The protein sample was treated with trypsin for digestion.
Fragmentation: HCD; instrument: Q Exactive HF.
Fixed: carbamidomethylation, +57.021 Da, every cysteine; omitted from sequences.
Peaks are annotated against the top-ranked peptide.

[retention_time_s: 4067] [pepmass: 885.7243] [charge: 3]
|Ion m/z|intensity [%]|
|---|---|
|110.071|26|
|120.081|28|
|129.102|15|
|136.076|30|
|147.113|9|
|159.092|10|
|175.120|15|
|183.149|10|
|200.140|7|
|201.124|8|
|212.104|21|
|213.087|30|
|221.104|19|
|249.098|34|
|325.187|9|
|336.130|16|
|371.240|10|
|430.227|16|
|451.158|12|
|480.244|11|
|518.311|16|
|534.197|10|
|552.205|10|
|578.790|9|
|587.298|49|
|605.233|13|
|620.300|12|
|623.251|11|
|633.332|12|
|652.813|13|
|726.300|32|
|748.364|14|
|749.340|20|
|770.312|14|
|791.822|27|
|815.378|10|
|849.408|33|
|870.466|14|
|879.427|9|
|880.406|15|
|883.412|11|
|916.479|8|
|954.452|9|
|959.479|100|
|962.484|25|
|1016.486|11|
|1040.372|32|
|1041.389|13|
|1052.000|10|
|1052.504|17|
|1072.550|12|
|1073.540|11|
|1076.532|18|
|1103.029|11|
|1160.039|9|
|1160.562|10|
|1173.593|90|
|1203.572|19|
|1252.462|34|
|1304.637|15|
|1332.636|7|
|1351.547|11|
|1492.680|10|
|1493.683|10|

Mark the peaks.
1173.593 [y10], 587.298 [y10^2], 1252.462 [b10], 849.408 [y7], 1040.372 [b8], 120.081 [F immonium], 962.484 [y8], 1076.532 [y9], 518.311 [y4], 175.120 [y1], 1304.637 [y11], 748.364 [y6], 652.813 [y11^2], 633.332 [y5], 1351.547 [b11], 371.240 [y3], 325.187 [internal-PNL], 578.790 [y10-NH3^2]

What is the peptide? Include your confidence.
1) FLQM(ox)CNDDPDVMPNLTDDFPVR - near certain, 99%

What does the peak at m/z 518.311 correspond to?
That's y4 at m/z 518.311, in other words the last 4 residues (FPVR), charge 1+.

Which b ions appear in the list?
b8, b10 and b11.

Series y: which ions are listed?
y1, y3, y4, y5, y6, y7, y8, y9, y10 and y11.